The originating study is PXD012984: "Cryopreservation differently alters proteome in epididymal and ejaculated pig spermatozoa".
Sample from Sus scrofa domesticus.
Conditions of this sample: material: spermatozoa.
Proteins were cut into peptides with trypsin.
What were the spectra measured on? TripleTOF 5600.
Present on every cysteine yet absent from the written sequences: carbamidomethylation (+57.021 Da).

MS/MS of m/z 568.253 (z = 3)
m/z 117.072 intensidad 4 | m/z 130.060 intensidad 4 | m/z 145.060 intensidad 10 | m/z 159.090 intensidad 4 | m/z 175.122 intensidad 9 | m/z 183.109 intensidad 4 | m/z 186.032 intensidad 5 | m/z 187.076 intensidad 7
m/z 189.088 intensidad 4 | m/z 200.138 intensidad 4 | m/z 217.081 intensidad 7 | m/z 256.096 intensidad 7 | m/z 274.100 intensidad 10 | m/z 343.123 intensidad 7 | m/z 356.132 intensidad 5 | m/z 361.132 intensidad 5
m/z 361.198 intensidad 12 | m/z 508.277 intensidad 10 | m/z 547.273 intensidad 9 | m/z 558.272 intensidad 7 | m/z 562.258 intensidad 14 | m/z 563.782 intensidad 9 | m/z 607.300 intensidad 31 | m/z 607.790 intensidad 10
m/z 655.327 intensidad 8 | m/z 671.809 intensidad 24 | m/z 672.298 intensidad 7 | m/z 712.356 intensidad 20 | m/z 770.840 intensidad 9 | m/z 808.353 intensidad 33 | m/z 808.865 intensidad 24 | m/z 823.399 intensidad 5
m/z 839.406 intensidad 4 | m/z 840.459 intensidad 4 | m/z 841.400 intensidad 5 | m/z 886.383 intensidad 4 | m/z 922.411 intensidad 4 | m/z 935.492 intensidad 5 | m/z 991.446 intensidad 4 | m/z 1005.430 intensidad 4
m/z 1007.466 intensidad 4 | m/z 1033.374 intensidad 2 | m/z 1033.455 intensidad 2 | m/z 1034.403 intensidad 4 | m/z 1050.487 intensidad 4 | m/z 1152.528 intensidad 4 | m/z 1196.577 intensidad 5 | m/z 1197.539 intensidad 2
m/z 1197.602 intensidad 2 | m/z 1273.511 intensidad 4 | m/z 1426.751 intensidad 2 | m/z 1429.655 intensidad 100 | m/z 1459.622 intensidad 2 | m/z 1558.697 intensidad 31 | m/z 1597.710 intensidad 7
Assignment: SGESESEREGFFWR [0.99]
Chemical formula: C74H103N21O26
Intensity explained: 72%
Bond coverage: 12 of 13
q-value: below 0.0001
Precursor neutral mass: 1701.737 Da
Ion assignments:
175.12 y1
361.20 y2
508.28 y3
655.33 y4
712.36 y5
841.40 y6
563.78 y8²⁺
607.30 y9²⁺
671.81 y10²⁺
1429.66 y11
1558.70 y12
808.35 y13²⁺
145.06 b2
274.10 b3
361.13 b4
823.40 y6-H2O
770.84 y12-H2O²⁺
1597.71 y13-H2O
256.10 b3-H2O
343.12 b4-H2O
562.26 precursor-H2O³⁺
189.09 ES-CO internal
217.08 ES internal
159.09 immonium W